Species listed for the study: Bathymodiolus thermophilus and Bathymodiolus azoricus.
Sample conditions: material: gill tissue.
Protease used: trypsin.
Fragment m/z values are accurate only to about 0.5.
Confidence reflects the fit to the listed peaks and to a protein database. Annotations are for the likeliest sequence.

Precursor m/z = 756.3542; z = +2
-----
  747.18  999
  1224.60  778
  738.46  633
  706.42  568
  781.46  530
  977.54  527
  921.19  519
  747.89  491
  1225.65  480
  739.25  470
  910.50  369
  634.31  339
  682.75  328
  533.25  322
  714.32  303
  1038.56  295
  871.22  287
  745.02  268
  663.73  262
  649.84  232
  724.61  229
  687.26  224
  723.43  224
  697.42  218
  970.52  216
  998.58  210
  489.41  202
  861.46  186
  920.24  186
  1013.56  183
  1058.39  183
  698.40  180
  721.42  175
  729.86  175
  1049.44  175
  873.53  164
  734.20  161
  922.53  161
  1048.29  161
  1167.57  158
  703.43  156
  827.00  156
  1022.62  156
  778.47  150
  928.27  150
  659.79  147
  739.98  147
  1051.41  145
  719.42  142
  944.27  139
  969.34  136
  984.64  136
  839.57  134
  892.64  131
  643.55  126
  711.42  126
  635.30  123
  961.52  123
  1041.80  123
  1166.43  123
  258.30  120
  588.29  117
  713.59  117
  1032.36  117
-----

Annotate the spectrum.
533.25 y5
634.31 y6
781.46 y7
910.50 y8
1038.56 y9
1167.57 y10
1224.60 y11
714.32 b6-NH3
861.46 b7-NH3
961.52 b8-H2O
747.18 p-H2O^2
635.30 y6+i
1225.65 y11+i

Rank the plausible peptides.
WTGEQEFTIDSAK, high, 99%

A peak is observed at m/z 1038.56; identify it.
For m/z 1038.56, the assignment is y9: the last 9 residues (QEFTIDSAK), charge 1+.